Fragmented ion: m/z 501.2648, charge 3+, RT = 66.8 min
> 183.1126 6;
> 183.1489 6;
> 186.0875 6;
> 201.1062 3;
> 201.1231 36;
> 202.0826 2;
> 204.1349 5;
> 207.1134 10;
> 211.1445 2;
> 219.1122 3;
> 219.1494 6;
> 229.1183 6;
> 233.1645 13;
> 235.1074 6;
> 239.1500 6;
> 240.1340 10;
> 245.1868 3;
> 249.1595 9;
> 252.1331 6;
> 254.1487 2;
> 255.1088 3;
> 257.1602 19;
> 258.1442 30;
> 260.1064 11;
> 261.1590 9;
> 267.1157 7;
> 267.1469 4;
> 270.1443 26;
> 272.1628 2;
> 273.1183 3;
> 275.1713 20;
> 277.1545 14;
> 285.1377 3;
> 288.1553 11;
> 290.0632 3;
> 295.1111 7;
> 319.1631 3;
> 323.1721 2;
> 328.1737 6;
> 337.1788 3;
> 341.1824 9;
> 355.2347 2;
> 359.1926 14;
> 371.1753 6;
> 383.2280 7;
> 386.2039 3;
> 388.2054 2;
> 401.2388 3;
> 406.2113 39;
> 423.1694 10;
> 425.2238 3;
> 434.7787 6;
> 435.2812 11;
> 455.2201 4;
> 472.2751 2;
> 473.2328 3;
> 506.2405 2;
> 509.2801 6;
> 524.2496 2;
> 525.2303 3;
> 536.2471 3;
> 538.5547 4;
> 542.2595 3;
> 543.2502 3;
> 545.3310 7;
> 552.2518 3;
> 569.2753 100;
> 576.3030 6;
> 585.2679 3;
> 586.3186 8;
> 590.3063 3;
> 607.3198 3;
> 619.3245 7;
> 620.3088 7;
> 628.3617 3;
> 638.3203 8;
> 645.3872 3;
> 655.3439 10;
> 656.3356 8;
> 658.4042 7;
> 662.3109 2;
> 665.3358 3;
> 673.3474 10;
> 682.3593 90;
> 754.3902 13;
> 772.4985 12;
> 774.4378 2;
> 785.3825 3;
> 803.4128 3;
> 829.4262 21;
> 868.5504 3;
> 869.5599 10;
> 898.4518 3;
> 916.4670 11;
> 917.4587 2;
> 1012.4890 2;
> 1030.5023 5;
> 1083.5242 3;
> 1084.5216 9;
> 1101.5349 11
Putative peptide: ISSIANSFLYMQK
Confidence: 99%
Modified residues: none | Calculated monoisotopic mass: 1500.7647 Da | Share of listed intensity explained: 70% | Cleavages seen: 10 of 12 | Source protein: Interleukin-19 (IL19, Q9UHD0) | Order not shown by the fragments: I1-S2, Q12-K13
Peak assignments: b2-H2O (183.1126); internal AN (186.0875); b2 (201.1231); internal NS (202.0826); internal SF-CO (207.1134); internal FL-CO (233.1645); internal SF (235.1074); internal LY-CO (249.1595); internal ANS-H2O (255.1088); y2-H2O (257.1602); y2-NH3 (258.1442); internal MQ (260.1064); internal FL (261.1590); internal YM-CO (267.1157); b3-H2O (270.1443); internal ANS (273.1183); y2 (275.1713); internal LY (277.1545); y4^2 (285.1377); b3 (288.1553); internal YM (295.1111); internal SSIA (359.1926); b4-H2O (383.2280); internal SIAN (386.2039); b4 (401.2388); y3 (406.2113); internal YMQ (423.1694); b5 (472.2751); y4-NH3 (552.2518); y4 (569.2753); b6 (586.3186); b7-H2O (655.3439); y5-NH3 (665.3358); b7 (673.3474); y5 (682.3593); y6 (829.4262); y7-H2O (898.4518); y7 (916.4670); y8-H2O (1012.4890); y8 (1030.5023); y9-H2O (1083.5242); y9-NH3 (1084.5216); y9 (1101.5349)

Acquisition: Taxonomy: Homo sapiens. Experimental condition: material: exosomes (extracellular vesicles) from AML blasts; clinical group: acute myeloid leukemia; method: LC-MS/MS, Q Exactive. Proteins were digested with trypsin. MS2 fragmentation method: HCD.